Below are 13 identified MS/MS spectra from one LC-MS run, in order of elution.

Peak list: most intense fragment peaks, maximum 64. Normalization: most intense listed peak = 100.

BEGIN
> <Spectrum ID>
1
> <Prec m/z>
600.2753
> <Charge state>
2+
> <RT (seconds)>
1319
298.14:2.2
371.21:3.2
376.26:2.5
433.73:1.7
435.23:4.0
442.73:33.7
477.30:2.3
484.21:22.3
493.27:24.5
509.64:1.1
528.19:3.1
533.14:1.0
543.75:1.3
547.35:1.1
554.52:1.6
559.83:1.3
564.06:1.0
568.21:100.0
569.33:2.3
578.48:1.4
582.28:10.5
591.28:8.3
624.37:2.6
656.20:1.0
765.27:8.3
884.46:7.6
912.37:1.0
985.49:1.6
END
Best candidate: [TMT6plex]-EC[Carbamidomethyl]MDM[Oxidation]LR - probable, 90%
Annotation: 435.23: y3; 591.28: precursor-18^2+; 765.27: b4; 884.46: a5; 912.37: b5

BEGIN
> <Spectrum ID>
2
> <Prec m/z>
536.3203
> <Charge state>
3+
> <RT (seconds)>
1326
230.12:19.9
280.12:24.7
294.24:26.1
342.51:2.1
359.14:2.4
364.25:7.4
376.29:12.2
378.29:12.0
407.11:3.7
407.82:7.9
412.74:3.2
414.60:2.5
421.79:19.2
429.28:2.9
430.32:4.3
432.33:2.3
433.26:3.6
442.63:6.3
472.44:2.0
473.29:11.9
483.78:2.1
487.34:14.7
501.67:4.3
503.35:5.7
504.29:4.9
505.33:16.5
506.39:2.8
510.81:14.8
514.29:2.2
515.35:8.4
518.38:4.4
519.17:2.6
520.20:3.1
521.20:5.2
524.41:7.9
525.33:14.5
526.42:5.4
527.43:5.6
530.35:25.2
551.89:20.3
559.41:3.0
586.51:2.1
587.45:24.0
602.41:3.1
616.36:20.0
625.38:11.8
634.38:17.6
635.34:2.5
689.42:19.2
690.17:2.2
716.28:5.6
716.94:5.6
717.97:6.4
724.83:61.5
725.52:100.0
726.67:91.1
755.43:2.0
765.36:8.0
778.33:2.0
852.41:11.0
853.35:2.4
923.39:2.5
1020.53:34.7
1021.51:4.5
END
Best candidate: [TMT6plex]-K[TMT6plex]PASMEEK[TMT6plex] - confident, 99%
Annotation: 294.24: b1^2+; 376.29: y1; 378.29: b3^2+; 421.79: b4^2+; 487.34: b5^2+ or y2-18; 505.33: y2; 506.39: y2 M+1; 510.81: y7^2+; 530.35: precursor-18^3+; 551.89: b6^2+; 559.41: a1; 587.45: b1; 616.36: b7^2+ or y3-18; 634.38: y3; 635.34: y3 M+1; 755.43: b3; 765.36: y4; 852.41: y5; 853.35: y5 M+1; 923.39: y6; 1020.53: y7; 1021.51: y7 M+1

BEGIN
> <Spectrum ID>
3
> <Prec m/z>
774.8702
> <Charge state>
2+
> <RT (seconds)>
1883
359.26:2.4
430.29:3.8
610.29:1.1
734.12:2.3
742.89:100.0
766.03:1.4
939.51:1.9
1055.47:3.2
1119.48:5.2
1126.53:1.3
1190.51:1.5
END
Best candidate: [TMT6plex]-EAPPWENSSM[Oxidation]R - probable, 90%
Annotation: 359.26: b1; 430.29: b2; 610.29: y5; 939.51: b6; 1119.48: y9; 1190.51: y10

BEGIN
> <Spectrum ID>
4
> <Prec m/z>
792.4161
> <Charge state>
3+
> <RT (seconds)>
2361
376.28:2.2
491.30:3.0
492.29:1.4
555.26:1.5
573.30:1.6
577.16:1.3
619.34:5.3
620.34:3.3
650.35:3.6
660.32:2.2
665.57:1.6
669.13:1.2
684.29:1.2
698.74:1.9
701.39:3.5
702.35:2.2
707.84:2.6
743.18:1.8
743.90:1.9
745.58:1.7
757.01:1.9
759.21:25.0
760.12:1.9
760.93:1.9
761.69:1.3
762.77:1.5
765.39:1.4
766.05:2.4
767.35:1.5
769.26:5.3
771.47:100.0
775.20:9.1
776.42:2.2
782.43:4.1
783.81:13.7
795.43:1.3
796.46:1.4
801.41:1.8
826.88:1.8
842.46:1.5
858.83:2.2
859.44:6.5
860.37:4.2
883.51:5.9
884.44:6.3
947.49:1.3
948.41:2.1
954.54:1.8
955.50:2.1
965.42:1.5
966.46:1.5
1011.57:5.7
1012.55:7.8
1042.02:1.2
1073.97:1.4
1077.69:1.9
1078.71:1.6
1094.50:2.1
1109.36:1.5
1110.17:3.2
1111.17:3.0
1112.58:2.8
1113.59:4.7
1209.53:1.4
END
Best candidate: [TMT6plex]-GEEDDSLAIK[TMT6plex]PPQQM[Oxidation]SR - probable, 90%
Annotation: 660.32: b4; 759.21: b10^2+; 775.20: b5; 859.44: y7; 860.37: y7 M+1

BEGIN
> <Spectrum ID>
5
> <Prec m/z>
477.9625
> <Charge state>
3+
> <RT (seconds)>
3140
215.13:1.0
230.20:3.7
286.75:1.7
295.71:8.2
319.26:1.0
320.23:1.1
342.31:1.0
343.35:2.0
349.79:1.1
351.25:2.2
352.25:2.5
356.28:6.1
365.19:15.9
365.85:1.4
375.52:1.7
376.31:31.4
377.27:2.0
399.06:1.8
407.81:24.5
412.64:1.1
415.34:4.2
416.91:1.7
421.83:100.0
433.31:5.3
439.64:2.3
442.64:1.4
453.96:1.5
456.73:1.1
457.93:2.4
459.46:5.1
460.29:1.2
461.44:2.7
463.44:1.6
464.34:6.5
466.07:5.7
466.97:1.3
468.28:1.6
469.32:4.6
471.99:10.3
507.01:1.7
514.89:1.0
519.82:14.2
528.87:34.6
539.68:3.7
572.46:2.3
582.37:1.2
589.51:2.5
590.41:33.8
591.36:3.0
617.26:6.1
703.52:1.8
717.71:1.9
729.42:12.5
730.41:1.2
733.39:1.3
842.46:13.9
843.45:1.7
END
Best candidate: [TMT6plex]-HGASFIITK[TMT6plex] - confident, 98%
Annotation: 295.71: y3^2+; 352.25: y4^2+; 356.28: b5-18^2+; 365.19: b5^2+; 376.31: y1; 377.27: y1 M+1; 421.83: b6^2+; 459.46: y2-18; 460.29: y2-18 M+1; 471.99: precursor-18^3+; 519.82: b8-18^2+; 528.87: b8^2+; 572.46: y3-18; 590.41: y3; 591.36: y3 M+1; 729.42: b5; 730.41: b5 M+1; 842.46: b6; 843.45: b6 M+1

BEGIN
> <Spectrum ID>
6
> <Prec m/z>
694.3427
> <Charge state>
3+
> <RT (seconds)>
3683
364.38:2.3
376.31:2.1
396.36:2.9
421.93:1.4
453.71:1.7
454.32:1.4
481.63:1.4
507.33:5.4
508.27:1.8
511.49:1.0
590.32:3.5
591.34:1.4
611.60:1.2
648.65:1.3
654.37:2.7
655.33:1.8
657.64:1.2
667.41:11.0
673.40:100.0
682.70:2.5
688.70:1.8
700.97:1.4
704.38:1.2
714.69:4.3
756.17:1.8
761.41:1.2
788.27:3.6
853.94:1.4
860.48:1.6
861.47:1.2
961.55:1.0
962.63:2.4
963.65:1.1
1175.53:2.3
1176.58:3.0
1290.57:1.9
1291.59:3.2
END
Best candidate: [TMT6plex]-DVMEGVTVDDHM[Oxidation]MK[TMT6plex] - probable, 85%
Annotation: 376.31: y1; 396.36: y4^2+; 507.33: y2; 508.27: y2 M+1; 654.37: y3; 704.38: b4; 714.69: b11^2+; 761.41: b5; 1175.53: b9

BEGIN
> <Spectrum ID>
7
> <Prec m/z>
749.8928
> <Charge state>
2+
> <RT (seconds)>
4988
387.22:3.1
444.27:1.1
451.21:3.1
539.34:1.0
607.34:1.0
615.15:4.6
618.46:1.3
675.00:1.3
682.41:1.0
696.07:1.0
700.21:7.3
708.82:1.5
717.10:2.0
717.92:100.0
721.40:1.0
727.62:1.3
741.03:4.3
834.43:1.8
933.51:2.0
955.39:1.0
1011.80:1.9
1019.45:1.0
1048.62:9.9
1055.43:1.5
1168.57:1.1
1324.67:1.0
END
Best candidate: [TMT6plex]-TIYNLVDM[Oxidation]ER - probable, 90%
Annotation: 444.27: b2; 451.21: y3; 607.34: b3; 721.40: b4; 741.03: precursor-18^2+; 834.43: b5; 933.51: b6; 1048.62: b7; 1324.67: b9

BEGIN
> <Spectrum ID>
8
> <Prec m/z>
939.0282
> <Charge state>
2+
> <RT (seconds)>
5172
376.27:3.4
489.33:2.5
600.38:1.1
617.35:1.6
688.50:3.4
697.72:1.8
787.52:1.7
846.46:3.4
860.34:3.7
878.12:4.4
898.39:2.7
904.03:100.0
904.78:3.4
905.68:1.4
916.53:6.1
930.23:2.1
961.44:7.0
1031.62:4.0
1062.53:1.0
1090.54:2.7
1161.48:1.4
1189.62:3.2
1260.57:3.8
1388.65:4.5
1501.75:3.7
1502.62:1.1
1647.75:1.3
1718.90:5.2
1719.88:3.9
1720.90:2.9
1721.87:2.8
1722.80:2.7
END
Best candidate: [TMT6plex]-EPFLLSGGDDGALK[TMT6plex] - probable, 90%
Annotation: 376.27: y1; 489.33: y2; 600.38: y4-17; 617.35: y4; 688.50: a4; 898.39: b6-18; 916.53: b6; 930.23: precursor-18^2+; 961.44: y8; 1031.62: y9-17; 1260.57: b10; 1388.65: b12

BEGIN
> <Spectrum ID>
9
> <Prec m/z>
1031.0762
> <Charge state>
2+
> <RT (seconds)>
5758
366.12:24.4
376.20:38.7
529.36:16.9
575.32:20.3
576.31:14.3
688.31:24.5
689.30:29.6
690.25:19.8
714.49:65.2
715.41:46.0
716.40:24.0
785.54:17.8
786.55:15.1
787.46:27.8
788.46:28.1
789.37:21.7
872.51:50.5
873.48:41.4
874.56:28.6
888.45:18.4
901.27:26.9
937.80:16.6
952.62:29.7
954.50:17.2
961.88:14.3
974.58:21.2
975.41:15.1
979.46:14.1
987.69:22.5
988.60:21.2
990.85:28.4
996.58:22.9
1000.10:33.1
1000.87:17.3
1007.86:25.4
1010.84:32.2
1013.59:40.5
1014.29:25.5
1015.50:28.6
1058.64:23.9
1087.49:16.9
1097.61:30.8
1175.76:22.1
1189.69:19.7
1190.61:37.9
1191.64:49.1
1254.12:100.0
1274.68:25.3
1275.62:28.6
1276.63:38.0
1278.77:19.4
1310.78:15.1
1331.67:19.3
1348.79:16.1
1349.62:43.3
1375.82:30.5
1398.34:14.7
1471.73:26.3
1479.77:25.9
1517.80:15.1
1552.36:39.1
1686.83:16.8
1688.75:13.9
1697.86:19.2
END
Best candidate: [TMT6plex]-C[Carbamidomethyl]NALVTSVDSAPAAVK[TMT6plex] - confident, 99%
Annotation: 376.20: y1; 529.36: y3-17; 575.32: b3; 688.31: b4; 714.49: y5; 785.54: y6; 787.46: b5; 872.51: y7; 888.45: b6; 987.69: y8; 1189.69: b9; 1274.68: y11; 1276.63: b10

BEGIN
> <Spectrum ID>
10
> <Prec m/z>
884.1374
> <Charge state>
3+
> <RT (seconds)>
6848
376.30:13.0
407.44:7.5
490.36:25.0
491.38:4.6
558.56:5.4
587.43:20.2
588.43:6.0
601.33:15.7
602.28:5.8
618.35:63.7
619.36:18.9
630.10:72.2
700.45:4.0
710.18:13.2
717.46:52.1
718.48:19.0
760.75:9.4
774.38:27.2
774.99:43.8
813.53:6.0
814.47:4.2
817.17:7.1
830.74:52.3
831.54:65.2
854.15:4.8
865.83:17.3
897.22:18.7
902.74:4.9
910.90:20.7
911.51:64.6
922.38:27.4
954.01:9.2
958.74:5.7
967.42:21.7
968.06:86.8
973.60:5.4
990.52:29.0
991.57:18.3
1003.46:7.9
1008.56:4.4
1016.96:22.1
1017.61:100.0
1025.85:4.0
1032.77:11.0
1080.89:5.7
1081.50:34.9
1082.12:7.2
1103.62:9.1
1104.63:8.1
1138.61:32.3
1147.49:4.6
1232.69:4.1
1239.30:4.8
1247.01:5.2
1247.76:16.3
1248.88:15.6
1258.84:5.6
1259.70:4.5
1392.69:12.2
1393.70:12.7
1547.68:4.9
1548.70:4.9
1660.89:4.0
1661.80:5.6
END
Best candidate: [TMT6plex]-K[TMT6plex]PEGSWDC[Carbamidomethyl]ELC[Carbamidomethyl]LVQNK[TMT6plex] - confident, 99%
Annotation: 376.30: y1; 407.44: b3^2+; 490.36: y2; 491.38: y2 M+1; 587.43: b1; 588.43: b1 M+1; 601.33: y3-17; 602.28: y3-17 M+1; 618.35: y3; 619.36: y3 M+1; 630.10: b7^2+; 700.45: y4-17; 710.18: b8^2+; 717.46: y4; 718.48: y4 M+1; 774.38: b9^2+; 830.74: b10^2+ or y5; 967.42: b12^2+; 973.60: y6-17; 990.52: y6; 991.57: y6 M+1; 1016.96: b13^2+; 1032.77: y15^2+; 1081.50: b14^2+; 1103.62: y7; 1232.69: y8; 1258.84: b7; 1259.70: b7 M+1; 1392.69: y9; 1393.70: y9 M+1; 1547.68: b9; 1548.70: b9 M+1; 1660.89: b10

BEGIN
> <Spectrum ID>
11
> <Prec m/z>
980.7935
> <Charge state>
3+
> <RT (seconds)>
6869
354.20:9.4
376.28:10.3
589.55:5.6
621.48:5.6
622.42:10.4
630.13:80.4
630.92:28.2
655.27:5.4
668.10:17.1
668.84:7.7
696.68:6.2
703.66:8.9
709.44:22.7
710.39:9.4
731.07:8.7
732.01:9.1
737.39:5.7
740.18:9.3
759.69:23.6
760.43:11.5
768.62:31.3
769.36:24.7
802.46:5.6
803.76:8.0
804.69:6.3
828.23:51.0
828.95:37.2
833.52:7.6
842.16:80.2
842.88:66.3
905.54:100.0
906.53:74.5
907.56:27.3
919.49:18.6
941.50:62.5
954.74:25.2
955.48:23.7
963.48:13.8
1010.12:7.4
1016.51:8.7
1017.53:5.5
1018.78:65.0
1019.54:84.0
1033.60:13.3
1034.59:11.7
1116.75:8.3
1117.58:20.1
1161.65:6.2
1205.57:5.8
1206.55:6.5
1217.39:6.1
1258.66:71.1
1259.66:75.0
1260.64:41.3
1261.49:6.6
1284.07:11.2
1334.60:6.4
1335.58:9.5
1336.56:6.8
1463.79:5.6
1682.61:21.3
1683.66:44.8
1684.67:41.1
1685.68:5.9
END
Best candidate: [TMT6plex]-C[Carbamidomethyl]HQFC[Carbamidomethyl]GWEGSGFPGAQPVSMDK[TMT6plex] - confident, 99%
Annotation: 376.28: y1; 622.42: y3; 630.13: y10^2+; 655.27: b3; 668.10: b8^2+; 703.66: y11^2+; 709.44: y4; 710.39: y4 M+1; 732.01: y12^2+; 740.18: b10^2+; 759.69: b11-18^2+ or b11-17^2+; 768.62: b11^2+; 802.46: b4; 842.16: b12^2+; 905.54: y6; 906.53: y6 M+1; 954.74: b15^2+; 1016.51: y7-17; 1017.53: y7-17 M+1; 1018.78: b16^2+; 1019.54: b6; 1033.60: y7; 1116.75: b18^2+; 1161.65: y9; 1205.57: b7; 1258.66: y10; 1334.60: b8; 1682.61: b12

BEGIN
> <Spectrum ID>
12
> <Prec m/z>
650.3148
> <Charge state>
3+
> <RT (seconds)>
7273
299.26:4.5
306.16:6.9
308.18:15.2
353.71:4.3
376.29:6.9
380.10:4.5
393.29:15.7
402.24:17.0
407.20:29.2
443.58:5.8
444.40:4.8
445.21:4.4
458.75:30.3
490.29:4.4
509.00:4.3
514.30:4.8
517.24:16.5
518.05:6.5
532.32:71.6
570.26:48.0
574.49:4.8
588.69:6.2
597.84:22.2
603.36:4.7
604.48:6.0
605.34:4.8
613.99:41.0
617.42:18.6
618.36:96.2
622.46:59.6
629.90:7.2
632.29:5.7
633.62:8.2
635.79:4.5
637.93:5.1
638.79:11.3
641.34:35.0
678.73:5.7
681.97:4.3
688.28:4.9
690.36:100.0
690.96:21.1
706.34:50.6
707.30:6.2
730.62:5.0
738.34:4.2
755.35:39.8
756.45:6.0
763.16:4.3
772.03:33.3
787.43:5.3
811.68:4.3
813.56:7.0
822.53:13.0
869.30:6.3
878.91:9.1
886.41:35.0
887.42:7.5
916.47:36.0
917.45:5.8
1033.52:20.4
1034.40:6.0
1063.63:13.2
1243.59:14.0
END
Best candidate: [TMT6plex]-SQC[Carbamidomethyl]TPLFMNAYTMR - confident, 99%
Annotation: 306.16: y2; 402.24: b5^2+; 407.20: y3; 458.75: b6^2+; 517.24: y8^2+; 532.32: b7^2+; 570.26: y4; 597.84: b8^2+; 622.46: y10^2+; 641.34: y5; 688.28: b4-18; 690.36: b10^2+; 706.34: b4; 707.30: b4 M+1; 738.34: y6-17; 755.35: y6; 756.45: y6 M+1; 772.03: b11^2+; 822.53: b12^2+; 878.91: b13-18^2+; 886.41: y7; 887.42: y7 M+1; 916.47: b6; 917.45: b6 M+1; 1033.52: y8; 1034.40: y8 M+1; 1063.63: b7; 1243.59: y10

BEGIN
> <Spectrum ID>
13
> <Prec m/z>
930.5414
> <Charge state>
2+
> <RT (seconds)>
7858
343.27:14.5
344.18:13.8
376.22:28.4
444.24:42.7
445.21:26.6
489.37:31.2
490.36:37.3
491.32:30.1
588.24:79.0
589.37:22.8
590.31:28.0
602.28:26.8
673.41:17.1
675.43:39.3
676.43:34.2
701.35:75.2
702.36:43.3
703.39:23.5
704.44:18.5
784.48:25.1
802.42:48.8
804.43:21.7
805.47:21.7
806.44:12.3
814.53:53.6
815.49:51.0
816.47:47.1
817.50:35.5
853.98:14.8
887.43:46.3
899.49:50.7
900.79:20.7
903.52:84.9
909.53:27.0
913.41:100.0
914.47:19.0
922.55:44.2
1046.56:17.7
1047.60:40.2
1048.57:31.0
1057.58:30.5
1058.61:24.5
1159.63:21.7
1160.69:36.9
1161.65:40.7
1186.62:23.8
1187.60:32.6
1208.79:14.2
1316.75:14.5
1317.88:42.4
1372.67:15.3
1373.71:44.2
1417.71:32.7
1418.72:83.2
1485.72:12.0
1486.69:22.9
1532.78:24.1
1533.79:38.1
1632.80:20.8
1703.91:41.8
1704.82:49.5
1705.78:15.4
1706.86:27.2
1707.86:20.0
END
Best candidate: [TMT6plex]-VDTGVILEEGELK[TMT6plex] - probable, 90%
Annotation: 376.22: y1; 444.24: b2; 489.37: y2; 602.28: b4; 673.41: a5; 675.43: y4; 701.35: b5; 702.36: b5 M+1; 804.43: y5; 814.53: b6; 909.53: b7-18; 1046.56: y7; 1159.63: y8

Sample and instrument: The specimen is from Homo sapiens. Sample conditions: run type: fraction series; strain: Jurkat; material: cells; health: T-cell acute lymphoblastic leukemia cell line; time: 4 hours; tmt channels: vehicle (DMSO) x3, ALV1 1 µM, ALV2 1 µM; fraction: 3. The protease here was trypsin. Instrument = Orbitrap Fusion Lumos; fragmentation = CID. The fragment scans are low resolution (about ±0.5 m/z).